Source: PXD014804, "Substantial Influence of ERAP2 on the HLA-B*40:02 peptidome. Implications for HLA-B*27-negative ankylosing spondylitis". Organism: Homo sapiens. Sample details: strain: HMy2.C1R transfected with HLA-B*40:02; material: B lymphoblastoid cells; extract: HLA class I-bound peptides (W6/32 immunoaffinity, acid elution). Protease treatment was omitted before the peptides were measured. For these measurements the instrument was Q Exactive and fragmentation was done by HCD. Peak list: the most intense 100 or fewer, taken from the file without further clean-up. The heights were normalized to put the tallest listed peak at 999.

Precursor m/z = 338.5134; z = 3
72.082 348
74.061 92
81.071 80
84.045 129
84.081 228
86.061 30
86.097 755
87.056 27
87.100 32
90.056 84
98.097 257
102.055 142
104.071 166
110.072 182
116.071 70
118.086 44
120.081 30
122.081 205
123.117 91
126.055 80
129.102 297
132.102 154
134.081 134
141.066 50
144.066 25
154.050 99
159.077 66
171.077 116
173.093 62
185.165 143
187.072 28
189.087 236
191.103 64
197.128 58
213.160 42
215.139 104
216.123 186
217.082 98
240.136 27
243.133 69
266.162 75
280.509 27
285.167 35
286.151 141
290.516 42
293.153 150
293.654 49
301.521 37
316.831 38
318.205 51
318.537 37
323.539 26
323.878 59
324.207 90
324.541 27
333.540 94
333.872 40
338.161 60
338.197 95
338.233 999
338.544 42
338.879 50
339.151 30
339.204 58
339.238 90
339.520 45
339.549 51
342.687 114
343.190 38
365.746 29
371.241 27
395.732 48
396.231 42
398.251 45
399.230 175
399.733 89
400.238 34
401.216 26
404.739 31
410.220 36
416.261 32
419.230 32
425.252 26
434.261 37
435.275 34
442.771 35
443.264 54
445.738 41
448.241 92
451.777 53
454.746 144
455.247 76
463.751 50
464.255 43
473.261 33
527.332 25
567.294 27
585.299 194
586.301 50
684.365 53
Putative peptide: SELVHKETA [99%]
PTMs: none; Formula: C43H72N12O16; Monoisotopic mass: 1012.5189 Da; Bonds covered: 7 of 8; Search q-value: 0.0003; From protein: SH3 domain-binding protein 5 (SH3BP5, O60239); Residues: 176-184; Species: Homo sapiens; Neutral mass: 1012.518 Da
Ions assigned: 72.082 imm(V), 74.061 imm(T), 84.045 imm(E-H2O), 84.081 imm(K-NH3), 86.097 imm(L/I), 87.100 imm(L/I) iso1, 90.056 y(1), 102.055 imm(E), 110.072 imm(H), 173.093 y(2)-H2O, 189.087 a(2), 191.103 y(2), 217.082 b(2), 293.153 y(5)++, 293.654 y(5)++ iso1, 342.687 y(6)++, 343.190 y(6)++ iso1, 399.230 y(7)++, 399.733 y(7)++ iso1, 400.238 y(7)++ iso2, 448.241 y(4), 454.746 y(8)-H2O++, 455.247 y(8)-H2O++ iso1, 463.751 y(8)++, 464.255 y(8)++ iso1, 567.294 y(5)-H2O, 585.299 y(5), 586.301 y(5) iso1, 684.365 y(6)